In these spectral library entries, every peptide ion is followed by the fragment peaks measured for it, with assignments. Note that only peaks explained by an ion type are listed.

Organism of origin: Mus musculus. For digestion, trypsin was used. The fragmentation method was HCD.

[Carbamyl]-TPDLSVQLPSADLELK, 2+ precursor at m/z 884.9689
129.1025(25) "y1-H2O";
147.1129(56) "y1";
185.0921(64) "internal-PS";
201.1233(21) "internal-LS";
213.0870(453) "internal-PD";
242.1501(26) "internal-QL";
260.1972(83) "y2";
298.1770(72) "internal-LPS";
315.1656(73) "internal-SVQ";
326.1712(347) "internal-PDL";
357.1405(145) "b3";
371.1565(132) "internal-PSAD";
371.2292(23) "y3-H2O";
389.2395(48) "y3";
413.2024(196) "internal-PDLS";
428.2511(45) "internal-LSVQ";
470.2244(69) "b4";
484.2403(64) "internal-PSADL";
484.2758(39) "y9-H2O++";
502.3233(135) "y4";
512.2720(48) "internal-PDLSV";
539.2454(82) "b5-H2O";
613.2814(177) "internal-PSADLE";
617.3519(80) "y5";
640.3300(205) "internal-PDLSVQ";
688.3875(22) "y6";
775.4180(50) "y7";
812.9393(21) "y15++";
854.4542(56) "y8-H2O";
872.4724(999) "y8";
985.5557(334) "y9";
1095.6050(62) "y10-H2O";
1096.5900(250) "y10-NH3";
1113.6144(213) "y10";
1212.6833(199) "y11";
1299.7169(246) "y12"
Match probability: 0.90

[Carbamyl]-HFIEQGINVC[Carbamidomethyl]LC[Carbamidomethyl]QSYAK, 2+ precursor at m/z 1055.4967
110.0717(394) "immonium H";
129.1026(132) "y1-H2O";
130.0865(55) "y1-NH3";
133.0432(58) "immonium C(cam)";
147.1132(110) "y1";
153.0773(378) "a1";
181.0722(664) "b1";
218.1503(188) "y2";
300.1456(37) "a2";
327.2030(243) "internal-INV";
328.1408(999) "b2";
374.1501(57) "internal-NVC[Carbamidomethyl]";
381.2132(161) "y3";
441.2249(196) "b3";
468.2449(198) "y4";
570.2672(260) "b4";
596.3058(117) "y5";
681.3010(145) "b5-NH3";
698.3262(76) "b5";
738.3220(265) "b6-NH3";
755.3483(173) "b6";
756.3378(340) "y6";
851.4092(83) "b7-NH3";
869.4200(198) "y7";
1029.4492(453) "y8";
1046.9879(96) "parent-NH3++";
1064.5269(65) "b9-NH3";
1128.5195(181) "y9";
1242.5619(425) "y10";
1355.6476(101) "y11";
1412.6664(342) "y12";
1523.6993(122) "y13-NH3";
1540.7200(153) "y13";
1669.7660(193) "y14";
1782.8549(109) "y15";
1929.9221(59) "y16"
Match probability: 0.90